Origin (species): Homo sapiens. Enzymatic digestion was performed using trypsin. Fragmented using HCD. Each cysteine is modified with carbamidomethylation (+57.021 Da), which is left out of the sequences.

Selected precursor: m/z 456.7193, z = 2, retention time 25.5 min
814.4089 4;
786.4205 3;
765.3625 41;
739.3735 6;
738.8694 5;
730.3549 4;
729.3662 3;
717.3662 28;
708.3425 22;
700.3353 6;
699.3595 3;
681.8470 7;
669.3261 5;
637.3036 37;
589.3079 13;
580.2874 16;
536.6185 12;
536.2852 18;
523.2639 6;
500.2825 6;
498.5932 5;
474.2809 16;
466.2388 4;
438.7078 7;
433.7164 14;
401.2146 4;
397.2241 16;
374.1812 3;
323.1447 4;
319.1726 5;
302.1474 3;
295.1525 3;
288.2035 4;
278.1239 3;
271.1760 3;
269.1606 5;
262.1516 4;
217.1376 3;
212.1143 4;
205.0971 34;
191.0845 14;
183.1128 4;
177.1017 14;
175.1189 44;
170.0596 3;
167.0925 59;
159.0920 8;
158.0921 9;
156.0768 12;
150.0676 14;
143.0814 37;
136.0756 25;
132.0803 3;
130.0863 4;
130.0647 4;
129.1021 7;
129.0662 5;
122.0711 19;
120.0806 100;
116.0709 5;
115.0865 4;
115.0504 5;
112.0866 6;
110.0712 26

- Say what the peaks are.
  175.12 y1 +R; 262.15 y2 +S; 319.17 y3 +G; 466.24 y4 +F; 523.26 y5 +G; 580.29 y6 +G; 637.30 y7 +G; 708.34 y8 +A; 765.36 y9 +G; 205.10 b2 +FG; 158.09 y1-NH3; 302.15 y3-NH3; 374.18 y9-H2O 2+; 177.10 a2; 115.05 internal-GG; 129.07 internal-GA; 112.09 Imm-R-NH3; 120.08 Imm-F

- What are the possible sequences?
  FGAGGGFGSR, high, 99%

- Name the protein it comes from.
  Keratin, type II cytoskeletal 1 (KRT1, P04264), residues 56 to 65.

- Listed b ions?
  b2.

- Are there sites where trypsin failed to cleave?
  Missed sites: 0.

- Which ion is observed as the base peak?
  At m/z 120.0806 the ion is Imm-F, which denotes the immonium ion of phenylalanine.